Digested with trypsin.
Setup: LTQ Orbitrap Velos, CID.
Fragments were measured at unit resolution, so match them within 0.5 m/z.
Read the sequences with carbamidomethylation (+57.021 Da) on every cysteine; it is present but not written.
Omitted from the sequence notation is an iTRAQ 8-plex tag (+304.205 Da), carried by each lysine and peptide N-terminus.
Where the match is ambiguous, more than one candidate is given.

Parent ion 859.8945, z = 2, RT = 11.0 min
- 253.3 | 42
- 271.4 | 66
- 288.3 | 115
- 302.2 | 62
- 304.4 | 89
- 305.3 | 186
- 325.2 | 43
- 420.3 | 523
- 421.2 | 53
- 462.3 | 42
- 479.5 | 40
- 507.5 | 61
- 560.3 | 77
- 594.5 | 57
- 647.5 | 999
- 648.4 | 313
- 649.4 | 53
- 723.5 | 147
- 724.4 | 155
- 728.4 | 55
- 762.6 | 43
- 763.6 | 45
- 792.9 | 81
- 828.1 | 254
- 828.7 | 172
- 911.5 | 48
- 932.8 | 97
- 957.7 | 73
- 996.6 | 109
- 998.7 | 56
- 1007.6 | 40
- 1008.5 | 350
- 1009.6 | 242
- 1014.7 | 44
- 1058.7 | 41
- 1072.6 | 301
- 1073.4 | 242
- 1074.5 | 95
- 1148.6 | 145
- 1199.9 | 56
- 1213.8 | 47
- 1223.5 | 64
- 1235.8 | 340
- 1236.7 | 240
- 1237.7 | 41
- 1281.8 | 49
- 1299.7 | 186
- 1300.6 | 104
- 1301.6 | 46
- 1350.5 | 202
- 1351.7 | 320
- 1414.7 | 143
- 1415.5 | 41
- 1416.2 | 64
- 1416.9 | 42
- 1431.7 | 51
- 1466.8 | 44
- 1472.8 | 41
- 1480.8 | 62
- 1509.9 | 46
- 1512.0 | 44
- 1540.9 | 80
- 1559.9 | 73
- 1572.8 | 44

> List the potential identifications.
DSSESM(+15.99)DSGAGSIR
Estimated confidence: 0.99

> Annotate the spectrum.
y7 647.5 | b1 420.3 | y7+i 648.4 | b7 1072.6 | b7+i 1073.4 | y13 1299.7 | b4 723.5 | b12-NH3 1414.7 | y2 288.3 | y10 996.6 | y13+i 1300.6 | y6 560.3 | y2-NH3 271.4 | b3 594.5 | b1+i 421.2 | b12 1431.7 | y13-H2O 1281.8 | y8 762.6 | b12-NH3+i 1415.5

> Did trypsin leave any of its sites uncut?
No.

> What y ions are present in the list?
y2, y6, y7, y8, y10 and y13.

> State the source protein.
ATPase inhibitor, mitochondrial (Atp5if1, Q03344, Rattus norvegicus), residues 28 to 41; number of other genes with the same peptide: 1.